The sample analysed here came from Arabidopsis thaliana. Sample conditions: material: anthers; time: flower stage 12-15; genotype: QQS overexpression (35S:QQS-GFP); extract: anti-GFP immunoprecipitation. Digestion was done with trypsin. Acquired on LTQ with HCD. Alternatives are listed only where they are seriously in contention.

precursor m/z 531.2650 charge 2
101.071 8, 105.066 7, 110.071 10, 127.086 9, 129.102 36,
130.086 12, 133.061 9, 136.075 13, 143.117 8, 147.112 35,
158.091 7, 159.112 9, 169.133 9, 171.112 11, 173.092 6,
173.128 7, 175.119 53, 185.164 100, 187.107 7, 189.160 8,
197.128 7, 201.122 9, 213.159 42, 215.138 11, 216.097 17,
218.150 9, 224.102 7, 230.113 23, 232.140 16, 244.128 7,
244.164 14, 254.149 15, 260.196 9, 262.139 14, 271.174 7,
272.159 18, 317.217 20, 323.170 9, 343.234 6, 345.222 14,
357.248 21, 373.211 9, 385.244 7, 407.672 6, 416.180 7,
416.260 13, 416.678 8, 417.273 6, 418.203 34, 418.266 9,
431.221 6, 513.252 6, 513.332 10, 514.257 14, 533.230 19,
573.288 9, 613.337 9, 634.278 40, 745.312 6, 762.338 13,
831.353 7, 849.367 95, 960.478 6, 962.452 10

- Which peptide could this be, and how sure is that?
  VLSQTDGEGR
Confidence: firm, 99%
Lower-ranked matches: none found

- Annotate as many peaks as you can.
  * 101.071 = Q immonium
* 158.091 = y1-NH3
* 173.128 = LS-CO internal
* 175.119 = y1
* 185.164 = a2
* 201.122 = LS internal
* 213.159 = b2
* 216.097 = SQ internal
* 230.113 = QT internal
* 232.140 = y2
* 416.180 = y8-H2O^2+
* 416.678 = y8-NH3^2+
* 418.203 = y4
* 533.230 = y5
* 634.278 = y6
* 745.312 = y7-NH3
* 762.338 = y7
* 831.353 = y8-H2O
* 849.367 = y8
* 962.452 = y9

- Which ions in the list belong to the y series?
  y1, y2, y4, y5, y6, y7, y8 and y9.

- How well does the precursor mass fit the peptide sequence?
  The theoretical m/z is 531.2647, which gives an error of +0.5 ppm.